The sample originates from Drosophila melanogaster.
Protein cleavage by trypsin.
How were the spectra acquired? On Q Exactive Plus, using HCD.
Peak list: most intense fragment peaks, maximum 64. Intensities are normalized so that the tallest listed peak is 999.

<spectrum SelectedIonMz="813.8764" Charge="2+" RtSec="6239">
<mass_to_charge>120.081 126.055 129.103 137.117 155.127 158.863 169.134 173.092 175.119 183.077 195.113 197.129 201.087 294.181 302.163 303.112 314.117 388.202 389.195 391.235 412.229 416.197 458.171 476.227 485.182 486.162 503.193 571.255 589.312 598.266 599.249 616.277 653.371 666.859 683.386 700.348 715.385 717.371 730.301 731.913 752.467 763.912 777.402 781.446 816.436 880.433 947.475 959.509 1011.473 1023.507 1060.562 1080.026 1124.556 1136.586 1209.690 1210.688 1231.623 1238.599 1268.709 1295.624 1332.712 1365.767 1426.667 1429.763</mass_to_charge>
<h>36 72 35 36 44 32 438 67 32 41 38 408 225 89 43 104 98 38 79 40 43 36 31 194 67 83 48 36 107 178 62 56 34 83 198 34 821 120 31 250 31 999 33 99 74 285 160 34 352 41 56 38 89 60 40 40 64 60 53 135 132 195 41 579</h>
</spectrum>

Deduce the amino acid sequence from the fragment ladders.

For precursor m/z 813.8764 and charge 2+: neutral mass 1625.738 Da.

y series, read from the C-terminus, beginning at water plus a proton (19.018):
y1 155.127: +136.109 = K(+8.01)
y2 302.163: +147.036 = M(+15.99)
y3 389.195: +87.032 = S
y4 476.227: +87.032 = S
y5 589.312: +113.085 = L/I
y6 717.371: +128.059 = Q
y7 880.433: +163.062 = Y
y8 1011.473: +131.040 = M
y9 1124.556: +113.083 = L/I
y10 1238.599: +114.043 = N
y11 1295.624: +57.025 = G
y12 1426.667: +131.043 = M
From the last y ion up to MH+: 200.08 = maybe A + E; order not shown

With a proton (1.007) as the starting point, the b ladder from the N-terminus reads:
b2 201.087: +200.080 = maybe A + E; order not shown
b 503.193: +302.106 = an unassigned stretch
b 616.277: +113.084 = L/I

These singly charged ions give only part of the sequence: {200.080}MGNLMYQLSSM(ox)K(+8). Leu and Ile weigh the same, so both are written L.

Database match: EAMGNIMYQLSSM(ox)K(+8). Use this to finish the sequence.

200.080: EA, 200.080 by calculation
The peptide's calculated mass is 1625.734 Da.

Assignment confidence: confident
Explained peaks:
* 137.12 = y(1)-18
* 155.13 = y(1)
* 173.09 = a(2)
* 183.08 = b(2)-18
* 201.09 = b(2)
* 302.16 = y(2)
* 303.11 = MGN internal
* 314.12 = b(3)-18
* 389.20 = y(3)
* 412.23 = y(4)-64
* 416.20 = MGNI internal
* 476.23 = y(4)
* 485.18 = b(5)-18
* 486.16 = b(5)-17
* 503.19 = b(5)
* 589.31 = y(5)
* 598.27 = b(6)-18
* 599.25 = b(6)-17
* 616.28 = b(6)
* 653.37 = y(6)-64
* 700.35 = y(6)-17
* 717.37 = y(6)
* 816.44 = y(7)-64
* 880.43 = y(7)
* 947.48 = y(8)-64
* 1011.47 = y(8)
* 1060.56 = y(9)-64
* 1124.56 = y(9)
* 1231.62 = y(11)-64
* 1238.60 = y(10)
* 1295.62 = y(11)
* 1426.67 = y(12)